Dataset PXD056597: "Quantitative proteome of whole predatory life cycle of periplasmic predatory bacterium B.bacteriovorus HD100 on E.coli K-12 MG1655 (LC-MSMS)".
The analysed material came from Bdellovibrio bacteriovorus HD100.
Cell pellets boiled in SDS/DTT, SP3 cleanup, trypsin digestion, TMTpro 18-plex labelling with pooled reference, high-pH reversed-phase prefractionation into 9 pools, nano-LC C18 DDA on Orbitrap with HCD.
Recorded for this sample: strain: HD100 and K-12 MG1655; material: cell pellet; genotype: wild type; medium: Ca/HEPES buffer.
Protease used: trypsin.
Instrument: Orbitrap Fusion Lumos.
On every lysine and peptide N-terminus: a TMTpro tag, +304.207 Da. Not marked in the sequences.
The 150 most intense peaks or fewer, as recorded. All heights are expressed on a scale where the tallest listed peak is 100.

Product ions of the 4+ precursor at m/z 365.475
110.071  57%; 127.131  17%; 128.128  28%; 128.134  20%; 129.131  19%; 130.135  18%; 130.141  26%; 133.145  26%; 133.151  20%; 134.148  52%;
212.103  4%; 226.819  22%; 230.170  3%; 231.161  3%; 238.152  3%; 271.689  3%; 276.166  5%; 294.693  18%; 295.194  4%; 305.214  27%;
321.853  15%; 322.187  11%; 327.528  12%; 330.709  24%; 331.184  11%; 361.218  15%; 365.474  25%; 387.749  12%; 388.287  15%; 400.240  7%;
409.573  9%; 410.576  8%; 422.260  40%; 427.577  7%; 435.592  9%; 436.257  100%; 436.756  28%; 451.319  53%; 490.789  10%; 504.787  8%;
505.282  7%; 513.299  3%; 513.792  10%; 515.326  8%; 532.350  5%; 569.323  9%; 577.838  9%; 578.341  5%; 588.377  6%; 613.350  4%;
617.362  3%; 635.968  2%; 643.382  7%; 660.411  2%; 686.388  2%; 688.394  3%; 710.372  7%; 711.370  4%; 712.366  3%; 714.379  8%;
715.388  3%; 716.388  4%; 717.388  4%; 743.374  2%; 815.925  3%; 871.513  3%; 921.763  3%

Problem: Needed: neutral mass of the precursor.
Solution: 1457.871 Da. Working: subtract the proton mass 1.00728 from the m/z, then multiply by 4.

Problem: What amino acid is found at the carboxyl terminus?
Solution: Lysine, i.e. K.

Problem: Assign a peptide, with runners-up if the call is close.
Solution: RAQPNHK
Conf.: 0.99

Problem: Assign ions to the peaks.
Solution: 110.071 H immonium; 127.131 reporter ion; 128.128 reporter ion; 128.134 reporter ion; 129.131 reporter ion; 130.135 reporter ion; 130.141 reporter ion; 133.145 reporter ion; 133.151 reporter ion; 134.148 reporter ion; 212.103 internal PN; 231.161 b1++; 294.693 y2++; 295.194 y2++ M+1; 305.214 cleaved tag; 330.709 b3++; 361.218 prec-NH3++++; 365.474 prec++++; 400.240 y4++; 436.257 b5++; 436.756 b5++ M+1; 451.319 y1; 504.787 b6++; 515.326 b2-NH3; 532.350 b2; 588.377 y2; 643.382 b3-NH3; 660.411 b3; 871.513 b5

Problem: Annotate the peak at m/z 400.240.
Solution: mz=400.240; ion=y4++; description=the last 4 residues (PNHK), charge 2+

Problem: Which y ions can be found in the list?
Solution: y1, y2 and y4.